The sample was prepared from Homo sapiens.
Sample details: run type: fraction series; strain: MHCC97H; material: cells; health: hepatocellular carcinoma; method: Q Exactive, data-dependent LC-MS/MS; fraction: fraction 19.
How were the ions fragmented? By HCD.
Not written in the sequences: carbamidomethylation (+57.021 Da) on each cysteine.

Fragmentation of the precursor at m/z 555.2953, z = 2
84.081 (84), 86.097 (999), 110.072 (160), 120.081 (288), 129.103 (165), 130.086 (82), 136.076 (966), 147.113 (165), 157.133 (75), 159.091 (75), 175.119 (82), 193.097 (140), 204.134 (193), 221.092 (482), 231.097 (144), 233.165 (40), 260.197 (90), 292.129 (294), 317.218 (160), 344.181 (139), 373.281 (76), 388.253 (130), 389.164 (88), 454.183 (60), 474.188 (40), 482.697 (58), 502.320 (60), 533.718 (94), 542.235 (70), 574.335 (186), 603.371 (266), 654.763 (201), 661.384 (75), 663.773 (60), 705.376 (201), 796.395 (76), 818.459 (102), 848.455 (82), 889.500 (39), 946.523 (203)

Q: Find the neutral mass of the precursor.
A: It comes to 1108.576 Da, via (m/z − 1.00728) × 2.

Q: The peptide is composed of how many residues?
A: Residues: 10.

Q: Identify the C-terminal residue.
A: That is lysine (K).

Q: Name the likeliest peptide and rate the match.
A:
1) YGALMWALGK (99%)

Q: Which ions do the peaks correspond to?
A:
ion	m/z
y1 +K	147.11
y2 +G	204.13
y3 +L	317.22
y4 +A	388.25
y5 +W	574.34
y6 +M	705.38
y7 +L	818.46
y8 +A	889.50
y9 +G	946.52
b2 +YG	221.09
b3 +A	292.13
y1-H2O	129.10
y1-NH3	130.09
a2	193.10
MWA internal	389.16
imm K-NH3	84.08
imm L/I	86.10
imm Y	136.08
imm W	159.09

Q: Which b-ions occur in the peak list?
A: b2 and b3.